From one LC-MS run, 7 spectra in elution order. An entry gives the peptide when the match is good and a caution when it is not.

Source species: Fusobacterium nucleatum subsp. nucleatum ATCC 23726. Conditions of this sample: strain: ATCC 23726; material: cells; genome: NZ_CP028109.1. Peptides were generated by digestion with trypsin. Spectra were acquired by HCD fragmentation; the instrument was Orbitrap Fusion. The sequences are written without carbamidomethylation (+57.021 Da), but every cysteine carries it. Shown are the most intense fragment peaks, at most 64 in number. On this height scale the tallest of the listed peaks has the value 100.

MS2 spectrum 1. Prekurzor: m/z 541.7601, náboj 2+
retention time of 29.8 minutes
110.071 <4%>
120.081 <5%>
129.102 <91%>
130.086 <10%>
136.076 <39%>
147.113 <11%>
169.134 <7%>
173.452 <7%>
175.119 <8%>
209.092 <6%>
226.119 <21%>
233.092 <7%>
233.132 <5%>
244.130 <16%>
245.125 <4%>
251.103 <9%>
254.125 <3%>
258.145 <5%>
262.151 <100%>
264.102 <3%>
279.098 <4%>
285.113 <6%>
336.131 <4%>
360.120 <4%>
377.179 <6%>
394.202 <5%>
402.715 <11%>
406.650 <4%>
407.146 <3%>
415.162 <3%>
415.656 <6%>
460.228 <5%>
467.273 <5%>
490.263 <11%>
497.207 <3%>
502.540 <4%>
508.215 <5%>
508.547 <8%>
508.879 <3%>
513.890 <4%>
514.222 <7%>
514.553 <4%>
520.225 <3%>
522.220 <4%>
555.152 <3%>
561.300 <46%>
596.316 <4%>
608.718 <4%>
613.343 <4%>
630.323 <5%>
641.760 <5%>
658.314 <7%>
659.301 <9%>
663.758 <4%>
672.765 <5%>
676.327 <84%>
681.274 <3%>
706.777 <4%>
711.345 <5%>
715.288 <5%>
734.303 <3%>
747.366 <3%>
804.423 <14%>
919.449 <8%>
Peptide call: YDKN(deam)ALDSR, 0.99
Calculated mass: 1081.5040 Da; Share of listed intensity explained: 55%; Order not fixed by the main ion series: none
Fragment annotation: 136.076 [imm(Y)], 175.119 [y1], 244.130 [int(DK)], 245.125 [y2-NH3], 251.103 [a2], 262.151 [y2], 279.098 [b2], 377.179 [y3], 394.202 [y7-NH3 2+], 402.715 [y7 2+], 460.228 [y8 2+], 490.263 [y4], 522.220 [b4], 561.300 [y5], 658.314 [y6-H2O], 659.301 [y6-NH3], 676.327 [y6], 804.423 [y7], 919.449 [y8]

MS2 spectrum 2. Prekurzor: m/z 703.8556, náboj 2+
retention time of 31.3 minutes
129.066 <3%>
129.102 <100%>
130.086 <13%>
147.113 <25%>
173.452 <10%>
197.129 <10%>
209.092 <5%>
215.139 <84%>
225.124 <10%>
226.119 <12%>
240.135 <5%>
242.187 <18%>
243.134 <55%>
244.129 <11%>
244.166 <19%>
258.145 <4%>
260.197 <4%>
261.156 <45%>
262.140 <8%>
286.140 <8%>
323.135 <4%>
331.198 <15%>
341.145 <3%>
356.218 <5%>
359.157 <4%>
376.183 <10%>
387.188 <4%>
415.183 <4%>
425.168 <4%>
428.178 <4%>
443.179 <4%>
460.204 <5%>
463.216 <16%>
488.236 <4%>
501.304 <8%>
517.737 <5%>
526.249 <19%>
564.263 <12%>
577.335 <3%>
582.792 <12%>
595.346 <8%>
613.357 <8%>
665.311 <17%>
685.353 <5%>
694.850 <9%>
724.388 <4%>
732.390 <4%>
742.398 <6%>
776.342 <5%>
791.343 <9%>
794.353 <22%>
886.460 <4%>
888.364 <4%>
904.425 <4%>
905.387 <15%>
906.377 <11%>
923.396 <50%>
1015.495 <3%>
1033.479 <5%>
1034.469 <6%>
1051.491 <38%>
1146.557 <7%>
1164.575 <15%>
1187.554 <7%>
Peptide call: EIIKEETTSN(deam)NK, 0.85 or EIIKEETTSNN(deam)K, 0.15
Too few site-determining ions to place the modification firmly.
Calculated mass: 1405.6937 Da; Share of listed intensity explained: 80%; Order not fixed by the main ion series: E1-I2
Fragment annotation for the leading candidate: 129.102 [y1-H2O], 130.086 [y1-NH3], 147.113 [y1], 215.139 [a2], 225.124 [b2-H2O], 240.135 [int(KE-H2O)], 242.187 [int(IK)], 243.134 [b2], 244.129 [y2-NH3], 258.145 [int(KE)], 261.156 [y2], 356.218 [b3], 359.157 [y3-NH3], 376.183 [y3], 387.188 [int(KEE)], 463.216 [y4], 488.236 [int(KEET)], 517.737 [y9-NH3 2+], 526.249 [y9 2+], 564.263 [y5], 582.792 [y10 2+], 595.346 [b5-H2O], 613.357 [b5], 665.311 [y6], 694.850 [parent-H2O 2+], 724.388 [b6-H2O], 742.398 [b6], 776.342 [y7-H2O], 794.353 [y7], 905.387 [y8-H2O], 906.377 [y8-NH3], 923.396 [y8], 1033.479 [y9-H2O], 1034.469 [y9-NH3], 1051.491 [y9], 1146.557 [b10], 1164.575 [y10]

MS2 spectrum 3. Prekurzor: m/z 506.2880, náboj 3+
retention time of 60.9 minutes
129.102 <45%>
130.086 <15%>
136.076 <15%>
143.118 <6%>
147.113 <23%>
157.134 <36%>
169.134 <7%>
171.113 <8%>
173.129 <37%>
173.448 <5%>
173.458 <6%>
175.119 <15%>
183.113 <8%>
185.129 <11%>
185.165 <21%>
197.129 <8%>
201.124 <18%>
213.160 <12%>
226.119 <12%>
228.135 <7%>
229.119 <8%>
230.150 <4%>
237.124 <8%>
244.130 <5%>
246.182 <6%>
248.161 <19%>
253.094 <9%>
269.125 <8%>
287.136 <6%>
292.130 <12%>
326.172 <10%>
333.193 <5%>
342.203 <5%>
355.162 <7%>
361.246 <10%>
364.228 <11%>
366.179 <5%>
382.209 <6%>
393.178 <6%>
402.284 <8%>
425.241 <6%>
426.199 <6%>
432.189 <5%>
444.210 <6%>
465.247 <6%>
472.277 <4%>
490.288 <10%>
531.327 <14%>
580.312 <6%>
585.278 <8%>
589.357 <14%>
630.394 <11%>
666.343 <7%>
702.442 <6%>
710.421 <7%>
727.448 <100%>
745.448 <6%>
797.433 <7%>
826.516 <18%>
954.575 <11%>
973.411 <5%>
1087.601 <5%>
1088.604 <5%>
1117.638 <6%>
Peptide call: IADKEQQIVELTK selected as M+2, 0.99
Calculated mass: 1513.8352 Da; Share of listed intensity explained: 29%; Order not fixed by the main ion series: I1-A2, D3-K4, E5-Q7
Fragment annotation: 129.102 [y1-H2O], 130.086 [y1-NH3], 147.113 [y1], 157.134 [a2], 185.129 [b2], 230.150 [y2-H2O], 248.161 [y2], 342.203 [int(IVE)], 361.246 [y3], 444.210 [int(ADKE)], 472.277 [y4-H2O], 490.288 [y4], 589.357 [y5], 702.442 [y6], 1087.601 [y9], 1088.604 [y9 M+1]

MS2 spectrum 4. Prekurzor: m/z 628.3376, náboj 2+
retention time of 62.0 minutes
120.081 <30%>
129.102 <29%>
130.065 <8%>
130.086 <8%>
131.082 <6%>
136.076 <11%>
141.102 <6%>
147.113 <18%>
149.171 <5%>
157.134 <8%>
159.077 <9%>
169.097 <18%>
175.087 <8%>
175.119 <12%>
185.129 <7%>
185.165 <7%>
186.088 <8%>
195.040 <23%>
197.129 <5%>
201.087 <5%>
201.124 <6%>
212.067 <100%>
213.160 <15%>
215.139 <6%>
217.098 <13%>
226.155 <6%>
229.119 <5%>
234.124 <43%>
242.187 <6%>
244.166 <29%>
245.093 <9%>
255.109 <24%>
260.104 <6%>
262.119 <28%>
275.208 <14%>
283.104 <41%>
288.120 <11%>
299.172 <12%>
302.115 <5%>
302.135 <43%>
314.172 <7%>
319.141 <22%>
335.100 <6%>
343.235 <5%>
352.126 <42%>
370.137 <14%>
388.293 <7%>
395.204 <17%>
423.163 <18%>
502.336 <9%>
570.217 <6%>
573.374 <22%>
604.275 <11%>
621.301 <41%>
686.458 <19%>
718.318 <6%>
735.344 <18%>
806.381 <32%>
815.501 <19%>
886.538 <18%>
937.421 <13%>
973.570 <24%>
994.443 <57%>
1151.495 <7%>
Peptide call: N(-nh3)NASAEIANLKK, 0.35 or NN(-nh3)ASAEIANLKK, 0.35
Too few site-determining ions to place the modification firmly.
Fragment annotation for the leading candidate: 129.102 [y1-H2O], 130.086 [y1-NH3], 147.113 [y1], 195.040 [b2-NH3], 212.067 [b2], 255.109 [a3], 275.208 [y2], 283.104 [b3], 288.120 [int(SAE)], 299.172 [int(IAN)], 314.172 [int(AEI)], 352.126 [b4-H2O], 370.137 [b4], 388.293 [y3], 423.163 [b5-H2O], 502.336 [y4], 570.217 [b6], 573.374 [y5], 686.458 [y6], 815.501 [y7], 886.538 [y8], 973.570 [y9]

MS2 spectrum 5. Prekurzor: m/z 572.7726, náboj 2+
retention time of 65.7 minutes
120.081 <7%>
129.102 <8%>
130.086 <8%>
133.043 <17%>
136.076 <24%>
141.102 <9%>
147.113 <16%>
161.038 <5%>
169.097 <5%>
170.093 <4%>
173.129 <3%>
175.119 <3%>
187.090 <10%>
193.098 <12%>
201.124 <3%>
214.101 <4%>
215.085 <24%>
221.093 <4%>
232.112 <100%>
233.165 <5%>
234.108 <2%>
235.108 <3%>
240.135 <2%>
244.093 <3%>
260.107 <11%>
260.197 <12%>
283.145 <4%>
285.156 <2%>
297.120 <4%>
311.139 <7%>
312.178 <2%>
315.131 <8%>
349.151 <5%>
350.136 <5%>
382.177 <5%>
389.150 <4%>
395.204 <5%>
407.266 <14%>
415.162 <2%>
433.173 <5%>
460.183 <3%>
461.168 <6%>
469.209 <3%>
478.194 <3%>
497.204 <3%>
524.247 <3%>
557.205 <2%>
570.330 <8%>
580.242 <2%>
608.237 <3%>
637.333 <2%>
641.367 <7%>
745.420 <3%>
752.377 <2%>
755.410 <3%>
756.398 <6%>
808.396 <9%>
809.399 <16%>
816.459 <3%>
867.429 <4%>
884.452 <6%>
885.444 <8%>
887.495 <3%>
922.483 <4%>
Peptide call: CVEN(deam)AYFIK, 0.95
Calculated mass: 1143.5270 Da; Share of listed intensity explained: 58%; Order not fixed by the main ion series: C1-V2
Fragment annotation: 120.081 [imm(F)], 129.102 [y1-H2O], 130.086 [y1-NH3], 133.043 [a1], 136.076 [imm(Y)], 147.113 [y1], 232.112 [a2], 235.108 [int(AY)], 260.107 [b2], 260.197 [y2], 283.145 [int(YF-CO)], 311.139 [int(YF)], 350.136 [int(N(deam)AY)], 382.177 [int(AYF)], 389.150 [b3], 407.266 [y3], 497.204 [int(N(deam)AYF)], 557.205 [b5-H2O], 570.330 [y4], 641.367 [y5], 756.398 [y6], 867.429 [y7-H2O], 885.444 [y7]

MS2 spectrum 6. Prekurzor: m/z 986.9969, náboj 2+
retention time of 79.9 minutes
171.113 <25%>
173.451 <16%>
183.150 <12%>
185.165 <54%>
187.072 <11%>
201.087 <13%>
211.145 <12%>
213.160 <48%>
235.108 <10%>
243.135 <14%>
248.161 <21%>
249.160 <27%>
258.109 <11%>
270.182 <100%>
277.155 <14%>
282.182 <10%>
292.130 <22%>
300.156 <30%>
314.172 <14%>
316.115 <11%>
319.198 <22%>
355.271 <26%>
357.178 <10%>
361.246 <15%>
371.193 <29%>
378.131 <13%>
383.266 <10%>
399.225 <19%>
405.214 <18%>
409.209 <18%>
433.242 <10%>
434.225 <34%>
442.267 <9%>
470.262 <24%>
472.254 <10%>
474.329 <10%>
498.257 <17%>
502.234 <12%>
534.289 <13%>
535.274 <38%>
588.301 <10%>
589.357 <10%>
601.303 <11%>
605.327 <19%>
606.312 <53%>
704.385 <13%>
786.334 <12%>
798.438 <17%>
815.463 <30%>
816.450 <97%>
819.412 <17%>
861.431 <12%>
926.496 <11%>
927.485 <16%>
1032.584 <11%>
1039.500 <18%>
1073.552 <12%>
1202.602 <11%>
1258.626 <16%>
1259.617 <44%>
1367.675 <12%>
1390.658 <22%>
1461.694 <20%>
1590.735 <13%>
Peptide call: IVGIEAMGEEQPIATN(deam)ATK, 0.95
Calculated mass: 1971.9823 Da; Share of listed intensity explained: 68%; Order not fixed by the main ion series: I1-V2, E10-Q11, P12-I13, T18-K19
Fragment annotation: 171.113 [int(GI)], 183.150 [int(PI-CO)], 185.165 [a2], 187.072 [int(GE)], 201.087 [int(EA)], 211.145 [int(PI)], 213.160 [b2], 243.135 [int(IE)], 248.161 [y2], 258.109 [int(EQ)], 270.182 [b3], 282.182 [int(PIA)], 300.156 [int(GIE)], 314.172 [int(IEA)], 316.115 [int(GEE)], 319.198 [y3], 355.271 [a4], 371.193 [int(GIEA)], 383.266 [b4], 399.225 [int(VGIE)], 434.225 [y4], 498.257 [int(PIATN(deam))], 535.274 [y5], 588.301 [y6-H2O], 606.312 [y6], 798.438 [y8-H2O], 816.450 [y8], 926.496 [y9-H2O], 927.485 [y9-NH3], 1073.552 [y10], 1202.602 [y11], 1259.617 [y12], 1390.658 [y13], 1461.694 [y14], 1590.735 [y15]

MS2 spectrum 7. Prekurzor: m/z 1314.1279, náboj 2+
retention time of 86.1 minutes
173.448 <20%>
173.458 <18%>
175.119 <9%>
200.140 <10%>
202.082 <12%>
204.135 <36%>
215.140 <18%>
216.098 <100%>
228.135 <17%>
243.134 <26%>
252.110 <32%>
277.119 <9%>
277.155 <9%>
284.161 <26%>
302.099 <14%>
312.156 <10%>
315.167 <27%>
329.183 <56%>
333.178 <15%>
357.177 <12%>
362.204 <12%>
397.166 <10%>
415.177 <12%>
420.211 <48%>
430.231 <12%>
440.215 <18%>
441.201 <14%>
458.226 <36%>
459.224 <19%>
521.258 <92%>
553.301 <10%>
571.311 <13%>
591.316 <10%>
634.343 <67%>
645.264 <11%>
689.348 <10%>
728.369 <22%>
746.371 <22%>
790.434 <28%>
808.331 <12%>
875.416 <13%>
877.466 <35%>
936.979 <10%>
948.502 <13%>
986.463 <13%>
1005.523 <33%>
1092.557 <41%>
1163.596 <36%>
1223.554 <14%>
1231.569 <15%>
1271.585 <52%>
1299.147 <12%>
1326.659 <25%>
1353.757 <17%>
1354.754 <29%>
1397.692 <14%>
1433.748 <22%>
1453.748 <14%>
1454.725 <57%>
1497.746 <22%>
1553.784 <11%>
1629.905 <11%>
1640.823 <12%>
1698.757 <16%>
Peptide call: TNIELN(deam)GENSVGAYASGASGVITSEGK selected as M+1, 0.60 or TNIELNGEN(deam)SVGAYASGASGVITSEGK selected as M+1, 0.30
Fragment annotation for the leading candidate: 200.140 [int(NI-CO)], 202.082 [int(NS)], 204.135 [y2], 215.140 [int(IT)], 216.098 [b2], 228.135 [int(NI)], 243.134 [int(IE)], 302.099 [int(N(deam)GE)], 312.156 [b3-NH3], 315.167 [y3-H2O], 329.183 [b3], 333.178 [y3], 357.177 [int(NIE)], 420.211 [y4], 430.231 [a4], 440.215 [b4-H2O], 441.201 [b4-NH3], 458.226 [b4], 521.258 [y5], 553.301 [b5-H2O], 571.311 [b5], 634.343 [y6], 790.434 [y8], 877.466 [y9], 948.502 [y10], 1005.523 [y11], 1092.557 [y12], 1163.596 [y13], 1326.659 [y14], 1397.692 [y15], 1454.725 [y16], 1553.784 [y17], 1640.823 [y18]